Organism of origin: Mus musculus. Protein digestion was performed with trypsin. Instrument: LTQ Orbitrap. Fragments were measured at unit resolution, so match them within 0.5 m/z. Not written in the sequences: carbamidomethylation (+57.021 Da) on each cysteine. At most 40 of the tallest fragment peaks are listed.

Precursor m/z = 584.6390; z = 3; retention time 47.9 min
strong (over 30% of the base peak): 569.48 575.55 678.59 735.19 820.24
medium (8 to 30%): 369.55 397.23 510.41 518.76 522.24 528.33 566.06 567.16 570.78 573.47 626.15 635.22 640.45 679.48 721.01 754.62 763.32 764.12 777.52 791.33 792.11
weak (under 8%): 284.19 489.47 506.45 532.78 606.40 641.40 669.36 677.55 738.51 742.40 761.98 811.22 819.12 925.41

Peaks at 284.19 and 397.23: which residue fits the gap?
Gap: 113.04 | Match: leucine or isoleucine (L/I) | Residue mass: 113.08

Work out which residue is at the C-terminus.
Residue: arginine (R).

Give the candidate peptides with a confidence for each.
LGLLSQESADGYSHLR[Label:13C(6)]
Match confidence: 0.99
Competing matches: none found

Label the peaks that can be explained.
b3 at 284.19; b4 at 397.23; y9^2 at 506.45; y10^2 at 570.78; y11^2 at 635.22; y12-H2O^2 at 669.36; y12^2 at 678.59; b14-H2O^2 at 721.01; y13^2 at 735.19; y6 at 738.51; b15-H2O^2 at 777.52; y14^2 at 791.33; y15^2 at 820.24

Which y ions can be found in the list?
y6, y9, y10, y11, y12, y13, y14 and y15.

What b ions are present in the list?
b3 and b4.

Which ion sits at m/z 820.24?
The peak at m/z 820.24 belongs to y15^2, i.e. the last 15 residues (GLLSQESADGYSHLR), charge 2+.

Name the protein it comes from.
Ankycorbin (Rai14, Q9EP71), residues 509 to 524.